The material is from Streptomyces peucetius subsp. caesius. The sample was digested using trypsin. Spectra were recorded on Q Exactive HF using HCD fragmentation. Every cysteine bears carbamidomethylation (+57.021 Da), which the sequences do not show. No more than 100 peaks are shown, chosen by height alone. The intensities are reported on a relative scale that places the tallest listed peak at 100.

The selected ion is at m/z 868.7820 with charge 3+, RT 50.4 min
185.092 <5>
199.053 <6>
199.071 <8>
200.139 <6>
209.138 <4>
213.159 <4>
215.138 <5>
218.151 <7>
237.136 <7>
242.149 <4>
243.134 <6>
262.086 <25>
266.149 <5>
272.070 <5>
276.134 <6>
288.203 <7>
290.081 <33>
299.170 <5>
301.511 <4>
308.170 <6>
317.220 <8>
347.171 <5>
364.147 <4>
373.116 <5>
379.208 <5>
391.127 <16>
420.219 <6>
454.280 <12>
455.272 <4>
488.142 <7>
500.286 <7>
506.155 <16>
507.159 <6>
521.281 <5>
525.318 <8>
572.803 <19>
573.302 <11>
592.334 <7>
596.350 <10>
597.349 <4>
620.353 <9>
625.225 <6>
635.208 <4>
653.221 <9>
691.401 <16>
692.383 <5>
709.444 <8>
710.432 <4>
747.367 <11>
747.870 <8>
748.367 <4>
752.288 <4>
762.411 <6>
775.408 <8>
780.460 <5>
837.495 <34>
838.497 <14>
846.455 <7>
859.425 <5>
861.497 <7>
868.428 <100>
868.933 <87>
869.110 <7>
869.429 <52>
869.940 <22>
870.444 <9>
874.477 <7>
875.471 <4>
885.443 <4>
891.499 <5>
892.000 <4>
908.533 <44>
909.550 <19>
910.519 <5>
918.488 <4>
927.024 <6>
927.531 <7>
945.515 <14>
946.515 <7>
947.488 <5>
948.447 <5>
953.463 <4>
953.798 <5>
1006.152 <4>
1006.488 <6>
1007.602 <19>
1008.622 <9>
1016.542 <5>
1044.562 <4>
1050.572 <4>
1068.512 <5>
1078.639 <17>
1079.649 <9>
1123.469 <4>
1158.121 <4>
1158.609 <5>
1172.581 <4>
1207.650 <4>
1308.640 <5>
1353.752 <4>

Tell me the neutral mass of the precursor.
A neutral mass of 2603.324 Da follows from (m/z − 1.00728) × 3.

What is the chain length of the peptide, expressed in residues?
A total of 25 residues.

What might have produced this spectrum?
1. CETDFVAKGDKFQAVAGALAAHVAK - 99%

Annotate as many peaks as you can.
| m/z | ion |
|---|---|
| 218.151 | y(2) |
| 317.220 | y(3) |
| 454.280 | y(4) |
| 525.318 | y(5) |
| 596.350 | y(6) |
| 709.444 | y(7) |
| 780.460 | y(8) |
| 837.495 | y(9) |
| 908.533 | y(10) |
| 1007.602 | y(11) |
| 1078.639 | y(12) |
| 1353.752 | y(14) |
| 891.499 | y(18)^2+ |
| 927.024 | y(19)^2+ |
| 1158.121 | y(23)^2+ |
| 290.081 | b(2) |
| 391.127 | b(3) |
| 506.155 | b(4) |
| 653.221 | b(5) |
| 752.288 | b(6) |
| 1123.469 | b(10) |
| 948.447 | b(18)^2+ |
| 200.139 | y(2)-18 |
| 272.070 | b(2)-18 |
| 373.116 | b(3)-18 |
| 488.142 | b(4)-18 |
| 635.208 | b(5)-18 |
| 262.086 | a(2) |
| 625.225 | a(5) |
| 209.138 | int. HV-28 |
| 237.136 | int. HV |
| 242.149 | int. AVA |
| 276.134 | int. FQ |
| 299.170 | int. QAV |
| 308.170 | int. AHV |
| 347.171 | int. FQA |
| 379.208 | int. AAHV |
| 507.159 | b(4) M+1 |
| 597.349 | y(6) M+1 |
| 838.497 | y(9) M+1 |
| 892.000 | y(18)^2+ M+1 |
| 927.531 | y(19)^2+ M+1 |
| 1079.649 | y(12) M+1 |

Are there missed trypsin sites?
Missed after K8 and K11; count 2.